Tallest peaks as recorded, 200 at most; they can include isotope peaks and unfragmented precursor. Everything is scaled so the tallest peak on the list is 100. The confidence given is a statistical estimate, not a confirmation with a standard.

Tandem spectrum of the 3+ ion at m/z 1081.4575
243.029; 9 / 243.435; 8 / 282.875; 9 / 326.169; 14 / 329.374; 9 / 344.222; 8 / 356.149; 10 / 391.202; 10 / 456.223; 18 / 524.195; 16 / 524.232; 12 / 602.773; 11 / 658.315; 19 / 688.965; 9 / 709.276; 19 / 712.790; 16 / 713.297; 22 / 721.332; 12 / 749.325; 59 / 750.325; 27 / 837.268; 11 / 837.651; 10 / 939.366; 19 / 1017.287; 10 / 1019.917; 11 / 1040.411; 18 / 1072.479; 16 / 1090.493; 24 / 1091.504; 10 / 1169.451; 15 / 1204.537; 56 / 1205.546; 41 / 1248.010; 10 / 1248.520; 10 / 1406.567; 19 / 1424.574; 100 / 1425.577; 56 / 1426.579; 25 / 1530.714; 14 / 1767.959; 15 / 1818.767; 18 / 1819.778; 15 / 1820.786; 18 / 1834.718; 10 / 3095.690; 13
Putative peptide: ETRTTC[Carbamidomethyl]PPFNPLDC[Carbamidomethyl]EPGTETTEANGC[Carbamidomethyl]C[Carbamidomethyl]K 0.90
Modified residues: carbamidomethylation on C6, carbamidomethylation on C14, carbamidomethylation on C26 and carbamidomethylation on C27 | Calculated mass: 3241.3420 Da | Precursor mass error: +2.7 ppm | Matched intensity: 76% | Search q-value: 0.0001 | Species: Sparus aurata | Precursor neutral mass: 3241.351 Da | Order not shown by the fragments: E1-C6, P7-F9, P11-E15, P16-T18, T21-E22, A23-N24, G25-K28
What each peak is: 1424.574 (y13+), 749.325 (b6+), 1425.577 (y13+ M+1), 1204.537 (b10+), 1205.546 (b10+ M+1), 750.325 (b6+ M+1), 1426.579 (y13+ M+2), 1090.493 (b9+), 713.297 (y13++ M+1), 1406.567 (y13-H2O+), 709.276 (y6+), 939.366 (y8+), 1040.411 (y9+), 1820.786 (b15+ M+2), 1818.767 (b15+), 456.223 (int. PPFN), 524.195 (y4+), 712.790 (y13++), 1072.479 (b9-H2O+), 1819.778 (b15+ M+1), 1169.451 (y10+), 326.169 (int. PLD), 721.332 (a6+), 602.773 (b10++), 1019.917 (y18++), 1091.504 (b9+ M+1)

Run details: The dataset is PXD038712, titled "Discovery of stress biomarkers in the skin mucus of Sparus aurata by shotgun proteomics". The analysed material came from Sparus aurata. Experimental condition: material: skin mucus; treatment: hypoxia. Proteolysis: trypsin. The mass spectrometer used for acquisition was Q Exactive.